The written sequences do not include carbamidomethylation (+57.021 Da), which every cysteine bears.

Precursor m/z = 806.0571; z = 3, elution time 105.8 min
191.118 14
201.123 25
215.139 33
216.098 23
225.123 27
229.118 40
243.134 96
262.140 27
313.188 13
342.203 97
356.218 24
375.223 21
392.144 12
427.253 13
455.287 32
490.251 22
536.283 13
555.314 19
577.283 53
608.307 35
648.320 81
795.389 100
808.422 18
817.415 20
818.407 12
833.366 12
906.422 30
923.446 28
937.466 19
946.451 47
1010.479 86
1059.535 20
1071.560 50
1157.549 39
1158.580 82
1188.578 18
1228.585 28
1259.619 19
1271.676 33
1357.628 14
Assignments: 262.140 (y2+) | 375.223 (y3+) | 490.251 (y4+) | 577.283 (y5+) | 648.320 (y6+) | 795.389 (y7+) | 923.446 (y8+) | 1010.479 (y9+) | 1157.549 (y10+) | 1228.585 (y11+) | 1357.628 (y12+) | 243.134 (b2+) | 356.218 (b3+) | 427.253 (b4+) | 555.314 (b5+) | 817.415 (b7+) | 946.451 (b8+) | 1059.535 (b9+) | 1188.578 (b10+) | 1259.619 (b11+) | 906.422 (y8-NH3+) | 225.123 (b2-H2O+) | 215.139 (a2+) | 201.123 (int DL-CO) | 216.098 (int SQ) | 229.118 (int DL) | 313.188 (int LAQ) | 392.144 (int FDE)
First choice: LELAQFDELEAFSQFASDLDK, probability 0.99
Modifications: none
Mass error: +0.5 ppm
Share of listed intensity explained: 70%
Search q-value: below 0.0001
Source protein: ATP synthase subunit alpha, chloroplastic (atpA, D1J797)
Position in protein: 383-403
Organism: Ectocarpus siliculosus
Neutral mass: 2415.149 Da

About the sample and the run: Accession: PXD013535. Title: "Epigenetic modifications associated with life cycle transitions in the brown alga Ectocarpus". Derived from Ectocarpus siliculosus. The sample: strain: Ec32; material: histones from isolated nuclei; extract: acid-extracted histones, SDS-PAGE gel band, protease digest. Protease for the digest: trypsin. Recorded with HCD fragmentation (instrument: Q Exactive HF-X).